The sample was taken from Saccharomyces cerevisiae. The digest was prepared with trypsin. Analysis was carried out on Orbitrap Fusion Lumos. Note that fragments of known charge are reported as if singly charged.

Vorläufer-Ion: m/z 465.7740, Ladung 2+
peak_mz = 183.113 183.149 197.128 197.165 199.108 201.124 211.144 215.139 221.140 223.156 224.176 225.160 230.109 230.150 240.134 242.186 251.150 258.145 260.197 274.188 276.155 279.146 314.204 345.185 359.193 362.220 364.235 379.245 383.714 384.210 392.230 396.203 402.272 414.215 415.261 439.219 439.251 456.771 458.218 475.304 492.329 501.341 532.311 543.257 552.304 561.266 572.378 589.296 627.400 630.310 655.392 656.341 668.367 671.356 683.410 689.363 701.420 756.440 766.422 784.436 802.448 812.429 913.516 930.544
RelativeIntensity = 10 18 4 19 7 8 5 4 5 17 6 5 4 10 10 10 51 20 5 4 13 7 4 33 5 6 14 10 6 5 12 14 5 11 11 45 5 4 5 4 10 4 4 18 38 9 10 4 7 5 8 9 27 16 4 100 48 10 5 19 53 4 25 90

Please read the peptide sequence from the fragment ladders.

The precursor ion (m/z 465.7740, charge 2+) has a neutral mass of 929.533 Da.

y ladder from the C-terminus, baseline water + proton = 19.018:
y2 276.155: +257.137 = a mass that would fit E + K, or R + T
y3 439.219: +163.064 = Y
y4 552.304: +113.085 = L/I
y5 689.363: +137.059 = H
y6 802.448: +113.085 = L/I
From: last y ion; to: whole peptide (MH+); difference: 128.09 = K

b series, N-terminal residue first, counted from a proton (1.007):
b2 242.186: +241.179 = a mass that would fit K + L/I
b3 379.245: +137.059 = H
b4 492.329: +113.084 = L/I
b5 655.392: +163.063 = Y
b6 784.436: +129.044 = E
Difference between MH+ less water and the last b ion: 128.09 = K

The spectrum is assigned to KIHLYEK, calculated mass 929.533 Da. The masses do not tell L from I, so that choice is not read from the ladders.

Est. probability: 99%
Peak labels: 276.155 -> y2; 439.219 -> y3; 552.304 -> y4; 689.363 -> y5; 345.185 -> y5++; 802.448 -> y6; 242.186 -> b2; 379.245 -> b3; 492.329 -> b4; 655.392 -> b5; 784.436 -> b6; 258.145 -> y2-H2O; 671.356 -> y5-H2O; 224.176 -> b2-H2O; 225.160 -> b2-NH3; 362.220 -> b3-NH3; 475.304 -> b4-NH3; 766.422 -> b6-H2O; 383.714 -> b6-H2O++; 384.210 -> b6-NH3++; 627.400 -> a5; 756.440 -> a6; 456.771 -> p-H2O++; 930.544 -> p; 223.156 -> int IH-CO; 251.150 -> int IH; 364.235 -> int IHL; 414.215 -> int HLY; 543.257 -> int HLYE